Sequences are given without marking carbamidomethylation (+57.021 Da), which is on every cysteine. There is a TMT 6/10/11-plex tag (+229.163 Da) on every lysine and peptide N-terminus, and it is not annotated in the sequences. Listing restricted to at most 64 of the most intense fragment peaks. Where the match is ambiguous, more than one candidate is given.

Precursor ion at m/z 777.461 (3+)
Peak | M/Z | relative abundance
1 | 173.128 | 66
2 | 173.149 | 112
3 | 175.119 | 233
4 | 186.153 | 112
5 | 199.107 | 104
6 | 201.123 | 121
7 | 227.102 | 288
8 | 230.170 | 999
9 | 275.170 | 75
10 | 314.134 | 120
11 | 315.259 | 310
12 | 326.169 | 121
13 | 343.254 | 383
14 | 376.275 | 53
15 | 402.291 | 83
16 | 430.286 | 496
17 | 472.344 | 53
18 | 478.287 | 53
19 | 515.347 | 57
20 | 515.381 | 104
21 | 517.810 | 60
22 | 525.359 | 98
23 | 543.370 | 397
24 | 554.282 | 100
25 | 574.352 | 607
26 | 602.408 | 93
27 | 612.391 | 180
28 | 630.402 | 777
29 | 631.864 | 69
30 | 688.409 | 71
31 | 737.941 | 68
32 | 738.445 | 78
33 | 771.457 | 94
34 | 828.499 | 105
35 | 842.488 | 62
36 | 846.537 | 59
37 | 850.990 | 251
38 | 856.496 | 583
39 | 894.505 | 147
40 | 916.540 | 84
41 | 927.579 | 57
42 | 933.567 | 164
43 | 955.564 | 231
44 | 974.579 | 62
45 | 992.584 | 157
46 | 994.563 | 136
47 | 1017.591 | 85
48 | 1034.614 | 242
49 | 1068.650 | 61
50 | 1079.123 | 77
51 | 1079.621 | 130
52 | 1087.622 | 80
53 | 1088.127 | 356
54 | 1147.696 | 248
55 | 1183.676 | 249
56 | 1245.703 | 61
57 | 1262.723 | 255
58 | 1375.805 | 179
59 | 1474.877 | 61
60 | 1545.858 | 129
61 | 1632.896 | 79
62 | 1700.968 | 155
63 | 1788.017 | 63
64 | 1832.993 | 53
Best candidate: LSLSPEVLDLTSNSLKR (confidence 0.99)
PTMs: only the fixed ones
Chemical formula: C97[13C]8H182N24[15N]2O32
Calculated mass: 2329.3623 Da
Backbone bonds with an ion: 12 of 16
From protein: Laminin subunit alpha-3 (LAMA3, Q16787)
Location: 2904-2920
Protein's organism: Homo sapiens
Observed mass: 2329.361 Da
Order not fixed by the main ion series: P5-E6, N13-K16
Assignments: 173.128 [int(SL-CO)], 175.119 [y(1)], 199.107 [int(PE-CO)], 201.123 [int(SL)], 227.102 [int(PE)], 230.170 [whole tag], 314.134 [int(SPE)], 315.259 [a(1)], 326.169 [int(PEV)], 343.254 [b(1)], 402.291 [a(2)], 430.286 [b(2)], 515.347 [y(2)-NH3], 517.810 [y(7)²⁺], 525.359 [b(3)-H2O], 543.370 [b(3)], 554.282 [int(PEVLD)], 574.352 [y(8)²⁺], 602.408 [a(4)], 612.391 [b(4)-H2O], 630.402 [b(4)], 631.864 [y(9)²⁺], 688.409 [y(10)²⁺], 737.941 [y(11)²⁺], 738.445 [y(11)²⁺ isotope], 771.457 [precursor-H2O³⁺], 828.499 [a(6)], 846.537 [y(5)], 850.990 [y(13)²⁺], 856.496 [b(6)], 894.505 [y(14)²⁺], 916.540 [y(6)-NH3], 933.567 [y(6)], 955.564 [b(7)], 994.563 [y(16)²⁺], 1017.591 [y(7)-NH3], 1034.614 [y(7)], 1068.650 [b(8)], 1147.696 [y(8)], 1183.676 [b(9)], 1245.703 [y(9)-NH3], 1262.723 [y(9)], 1375.805 [y(10)], 1474.877 [y(11)], 1700.968 [y(13)], 1788.017 [y(14)]

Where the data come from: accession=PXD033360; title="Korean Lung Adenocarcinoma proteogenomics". The material is from Homo sapiens. Recorded for this sample: material: lung tissue; clinical group: never-smoker lung adenocarcinoma without EGFR or ALK alteration; extract: tryptic peptides, high-pH reversed-phase fraction, global proteome; fraction: 21. Peptides were produced with trypsin as the protease. Instrument used: Q Exactive. Fragmentation used: HCD.